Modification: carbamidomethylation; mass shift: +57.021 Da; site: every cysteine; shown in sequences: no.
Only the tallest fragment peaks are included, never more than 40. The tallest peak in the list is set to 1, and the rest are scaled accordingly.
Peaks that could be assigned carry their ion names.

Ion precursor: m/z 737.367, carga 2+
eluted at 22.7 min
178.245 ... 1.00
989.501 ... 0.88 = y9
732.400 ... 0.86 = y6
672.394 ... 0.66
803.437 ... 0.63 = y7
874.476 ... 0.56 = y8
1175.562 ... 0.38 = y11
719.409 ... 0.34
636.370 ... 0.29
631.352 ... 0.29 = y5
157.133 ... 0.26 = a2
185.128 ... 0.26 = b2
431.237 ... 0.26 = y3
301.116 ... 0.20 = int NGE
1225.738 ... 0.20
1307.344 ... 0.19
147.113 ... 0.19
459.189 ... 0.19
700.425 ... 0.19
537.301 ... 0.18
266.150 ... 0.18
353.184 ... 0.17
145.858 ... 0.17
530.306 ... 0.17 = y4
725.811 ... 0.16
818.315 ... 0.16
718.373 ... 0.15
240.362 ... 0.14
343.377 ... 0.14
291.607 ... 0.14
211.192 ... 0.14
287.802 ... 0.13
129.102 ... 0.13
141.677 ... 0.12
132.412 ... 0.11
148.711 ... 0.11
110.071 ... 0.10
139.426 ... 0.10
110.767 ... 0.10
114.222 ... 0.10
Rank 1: LANGEDAATTVQQR
Probability correct: 99%
PTMs: none
Molecular formula: C59H100N20O24
Theoretical neutral mass: 1472.7219 Da
Matched intensity: 44%
Cleavages seen: 9 of 13
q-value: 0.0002
Protein match: Elongation factor Ts (tsf, A0AAD1BI84)
Residues: 121-134
Order taken from the database: L1-A2, G4-E5, Q12-R14

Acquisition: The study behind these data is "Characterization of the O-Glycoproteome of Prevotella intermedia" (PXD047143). Organism: Prevotella intermedia ATCC 25611 = DSM 20706. Proteins were proteolysed with trypsin. Mass spectrometer: Orbitrap Fusion Lumos.